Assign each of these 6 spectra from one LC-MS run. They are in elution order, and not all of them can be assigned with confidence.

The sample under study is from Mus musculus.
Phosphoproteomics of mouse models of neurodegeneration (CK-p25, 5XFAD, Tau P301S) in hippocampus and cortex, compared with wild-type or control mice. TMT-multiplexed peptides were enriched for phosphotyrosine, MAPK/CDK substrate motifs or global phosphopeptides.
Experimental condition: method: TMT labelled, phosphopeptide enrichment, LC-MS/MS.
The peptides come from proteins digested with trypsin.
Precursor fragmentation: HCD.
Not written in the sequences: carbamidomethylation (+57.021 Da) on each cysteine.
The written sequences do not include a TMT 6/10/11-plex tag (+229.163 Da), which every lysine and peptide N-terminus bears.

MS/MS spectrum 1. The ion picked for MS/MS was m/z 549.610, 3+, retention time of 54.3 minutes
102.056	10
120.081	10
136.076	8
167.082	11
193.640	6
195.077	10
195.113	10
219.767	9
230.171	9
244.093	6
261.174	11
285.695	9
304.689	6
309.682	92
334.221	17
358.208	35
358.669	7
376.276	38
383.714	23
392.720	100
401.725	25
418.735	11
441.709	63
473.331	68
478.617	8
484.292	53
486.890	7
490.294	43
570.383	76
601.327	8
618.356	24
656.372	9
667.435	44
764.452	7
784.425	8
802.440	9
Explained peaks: 376.276 [y1], 473.331 [y2], 570.383 [y3], 285.695 [y3(2+)], 667.435 [y4], 334.221 [y4(2+)], 193.640 [b1(2+)], 358.669 [b3(2+)], 618.356 [b3-98], 309.682 [b3-98(2+)], 358.208 [b4-98(2+)], 441.709 [b5-98(2+)], 195.113 [internal PP], 136.076 [Y immonium], 230.171 [cleaved tag]
Assignment: RYS[Phospho]PS[Phospho]PPPK
Estimated confidence: 0.99
Modified residues: phosphorylation on S3 and phosphorylation on S5

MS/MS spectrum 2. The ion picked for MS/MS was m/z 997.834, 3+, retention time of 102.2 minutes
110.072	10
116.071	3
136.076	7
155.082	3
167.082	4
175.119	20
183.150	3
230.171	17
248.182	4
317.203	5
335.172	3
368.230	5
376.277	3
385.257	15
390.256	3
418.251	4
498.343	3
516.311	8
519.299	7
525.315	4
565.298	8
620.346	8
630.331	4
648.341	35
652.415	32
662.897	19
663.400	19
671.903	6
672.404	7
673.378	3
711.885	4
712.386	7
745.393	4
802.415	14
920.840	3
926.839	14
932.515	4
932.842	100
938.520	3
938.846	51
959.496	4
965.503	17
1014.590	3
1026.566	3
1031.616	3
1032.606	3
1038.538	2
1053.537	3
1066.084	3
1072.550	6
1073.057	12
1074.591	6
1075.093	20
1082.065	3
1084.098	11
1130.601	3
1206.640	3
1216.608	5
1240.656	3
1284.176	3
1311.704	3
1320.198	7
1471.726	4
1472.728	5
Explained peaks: 175.119 [y1], 385.257 [y3], 498.343 [y4], 652.415 [y6], 565.298 [y10(2+)], 711.885 [y13(2+)], 317.203 [b1], 418.251 [b2], 519.299 [b3], 648.341 [b4], 745.393 [b5], 802.415 [b6], 1053.537 [b9], 1216.608 [b10], 368.230 [y3-17], 1031.616 [y10-98], 516.311 [y10-98(2+)], 662.897 [y13-98(2+)], 630.331 [b4-18], 1471.726 [b13-98], 390.256 [a2], 620.346 [a4], 136.076 [Y immonium], 230.171 [cleaved tag], 663.400 [y13-98(2+) isotope], 712.386 [y13(2+) isotope], 1472.728 [b13-98 isotope]
Assignment: STTEPGPPGYSVS[Phospho]PPVPGRS[Phospho]PGLPIR
Estimated confidence: 0.85
Other candidates: STTEPGPPGYS[Phospho]VSPPVPGRS[Phospho]PGLPIR (prob. 0.15)
Localization is not certain.
Modified residues: phosphorylation on S13 and phosphorylation on S20
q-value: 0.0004

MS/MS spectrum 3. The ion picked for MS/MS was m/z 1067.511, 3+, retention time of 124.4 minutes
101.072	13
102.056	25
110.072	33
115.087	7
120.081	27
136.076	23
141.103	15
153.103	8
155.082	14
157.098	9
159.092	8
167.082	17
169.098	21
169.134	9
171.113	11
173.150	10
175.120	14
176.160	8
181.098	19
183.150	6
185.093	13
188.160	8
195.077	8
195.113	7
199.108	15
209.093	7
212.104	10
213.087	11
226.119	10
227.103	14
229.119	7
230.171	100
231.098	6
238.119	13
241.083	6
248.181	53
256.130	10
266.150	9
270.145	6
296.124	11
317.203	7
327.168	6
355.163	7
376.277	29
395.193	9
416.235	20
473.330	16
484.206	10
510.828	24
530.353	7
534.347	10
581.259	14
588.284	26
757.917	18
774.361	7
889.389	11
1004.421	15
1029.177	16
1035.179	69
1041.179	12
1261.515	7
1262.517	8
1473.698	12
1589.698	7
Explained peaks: 376.277 [y1], 534.347 [y3], 510.828 [y5(2+)], 416.235 [b2], 588.284 [b4], 774.361 [b5], 889.389 [b6], 1004.421 [b7], 1261.515 [b9], 757.917 [y9-98(2+)], 101.072 [Q immonium], 102.056 [E immonium], 120.081 [F immonium], 136.076 [Y immonium], 159.092 [W immonium], 230.171 [cleaved tag], 1262.517 [b9 isotope]
Assignment: ADGDWDDQEVLDYFS[Phospho]DKESAK
Estimated confidence: 0.70
Other candidates: ADGDWDDQEVLDY[Phospho]FSDKESAK (prob. 0.25)
Localization is not certain.

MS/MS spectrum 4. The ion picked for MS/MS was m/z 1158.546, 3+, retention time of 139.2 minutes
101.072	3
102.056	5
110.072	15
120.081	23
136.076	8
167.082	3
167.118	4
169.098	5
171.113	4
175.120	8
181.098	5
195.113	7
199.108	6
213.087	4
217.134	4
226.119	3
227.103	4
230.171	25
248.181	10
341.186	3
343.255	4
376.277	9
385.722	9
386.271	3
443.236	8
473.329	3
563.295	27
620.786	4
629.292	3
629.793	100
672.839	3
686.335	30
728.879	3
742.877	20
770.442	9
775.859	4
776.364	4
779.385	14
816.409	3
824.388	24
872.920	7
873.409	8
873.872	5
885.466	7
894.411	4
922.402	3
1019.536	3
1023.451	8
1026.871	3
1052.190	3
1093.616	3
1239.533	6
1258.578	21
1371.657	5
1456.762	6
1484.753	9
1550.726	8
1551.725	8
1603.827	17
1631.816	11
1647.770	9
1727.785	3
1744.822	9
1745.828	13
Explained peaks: 175.120 [y1], 563.295 [y5], 386.271 [b1], 770.442 [b5], 385.722 [b5(2+)], 885.466 [b6], 443.236 [b6(2+)], 1258.578 [b9], 629.793 [b9(2+)], 1371.657 [b10], 686.335 [b10(2+)], 1484.753 [b11], 742.877 [b11(2+)], 1631.816 [b12], 816.409 [b12(2+)], 779.385 [y7-98], 894.411 [y8-98], 1023.451 [y9-98], 1239.533 [y11-98], 1550.726 [y14-98], 775.859 [y14-98(2+)], 1647.770 [y15-98], 824.388 [y15-98(2+)], 1744.822 [y16-98], 872.920 [y16-98(2+)], 620.786 [b9-18(2+)], 1603.827 [a12], 167.118 [internal PP-28], 169.098 [internal PA], 171.113 [internal TP-28], 181.098 [internal TP-18], 195.113 [internal PP], 199.108 [internal TP], 102.056 [E immonium], 120.081 [F immonium], 230.171 [cleaved tag], 776.364 [y14-98(2+) isotope], 1551.725 [y14-98 isotope], 1745.828 [y16-98 isotope]
Assignment: RTPADDEEDILFPPPTLTDEDFS[Phospho]PFGSR
Estimated confidence: 0.99
Modified residues: phosphorylation on S23

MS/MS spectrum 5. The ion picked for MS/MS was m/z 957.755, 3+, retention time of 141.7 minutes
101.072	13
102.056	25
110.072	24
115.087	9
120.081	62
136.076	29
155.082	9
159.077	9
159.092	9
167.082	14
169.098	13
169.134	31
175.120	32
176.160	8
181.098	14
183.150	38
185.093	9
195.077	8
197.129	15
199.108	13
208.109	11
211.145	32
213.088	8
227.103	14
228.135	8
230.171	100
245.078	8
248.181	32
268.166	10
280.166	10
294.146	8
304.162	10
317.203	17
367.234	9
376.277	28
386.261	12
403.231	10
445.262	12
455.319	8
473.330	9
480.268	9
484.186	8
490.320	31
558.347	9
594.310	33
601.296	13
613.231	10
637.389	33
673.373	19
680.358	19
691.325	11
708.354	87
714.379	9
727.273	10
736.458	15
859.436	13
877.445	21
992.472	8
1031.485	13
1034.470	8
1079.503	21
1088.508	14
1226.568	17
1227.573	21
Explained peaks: 175.120 [y1], 304.162 [y2], 403.231 [y3], 317.203 [b1], 480.268 [b2], 594.310 [b3], 708.354 [b4], 601.296 [y5-98], 714.379 [y6-98], 877.445 [y7-98], 992.472 [y8-98], 1079.503 [y9-98], 1226.568 [y10-98], 691.325 [b4-17], 680.358 [a4], 484.186 [internal PPCE], 613.231 [internal PPCEE], 727.273 [internal PPCEEN], 102.056 [E immonium], 120.081 [F immonium], 136.076 [Y immonium], 230.171 [cleaved tag], 1227.573 [y10-98 isotope]
Assignment: SYNNPPCEENLFSDYIS[Phospho]EVER
Estimated confidence: 0.99
Modified residues: phosphorylation on S17

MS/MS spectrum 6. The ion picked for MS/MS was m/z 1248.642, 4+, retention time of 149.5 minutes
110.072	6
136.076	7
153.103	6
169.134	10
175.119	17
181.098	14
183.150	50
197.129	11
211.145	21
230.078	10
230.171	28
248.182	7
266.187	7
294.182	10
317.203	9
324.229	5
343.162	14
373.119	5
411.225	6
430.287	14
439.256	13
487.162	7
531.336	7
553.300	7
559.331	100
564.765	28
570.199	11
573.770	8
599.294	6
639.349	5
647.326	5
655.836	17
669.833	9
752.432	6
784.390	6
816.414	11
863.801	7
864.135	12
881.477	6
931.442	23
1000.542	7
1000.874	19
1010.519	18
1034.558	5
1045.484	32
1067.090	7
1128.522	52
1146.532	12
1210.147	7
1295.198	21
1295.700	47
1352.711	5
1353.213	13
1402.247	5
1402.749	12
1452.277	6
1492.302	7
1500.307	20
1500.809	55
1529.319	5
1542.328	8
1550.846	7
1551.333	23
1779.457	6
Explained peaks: 175.119 [y1], 639.349 [y5], 752.432 [y6], 881.477 [y7], 1010.519 [y8], 1210.147 [y16(2+)], 1295.198 [y18(2+)], 863.801 [y18(3+)], 1352.711 [y19(2+)], 1402.247 [y20(2+)], 1500.307 [y22(2+)], 1000.542 [y22(3+)], 317.203 [b1], 430.287 [b2], 559.331 [b3], 816.414 [b5], 931.442 [b6], 1045.484 [b7], 1146.532 [b8], 1128.522 [b8-18], 531.336 [a3], 169.134 [internal PV-28], 183.150 [internal PI-28], 197.129 [internal PV], 211.145 [internal PI], 230.078 [internal DN], 324.229 [internal PII], 343.162 [internal IDN], 373.119 [internal PCD], 411.225 [internal PVVD], 439.256 [internal PIID], 487.162 [internal PCDN], 553.300 [internal PIIDN], 136.076 [Y immonium], 230.171 [cleaved tag], 864.135 [y18(3+) isotope], 1000.874 [y22(3+) isotope], 1295.700 [y18(2+) isotope], 1353.213 [y19(2+) isotope], 1402.749 [y20(2+) isotope], 1500.809 [y22(2+) isotope]
Assignment: SLEPCDNTPIIDNIT[Phospho]PVVDGISAEKEKYDEEITSLYR
Estimated confidence: 0.55
Other candidates: SLEPCDNT[Phospho]PIIDNITPVVDGISAEKEKYDEEITSLYR (prob. 0.35)
Localization is not certain.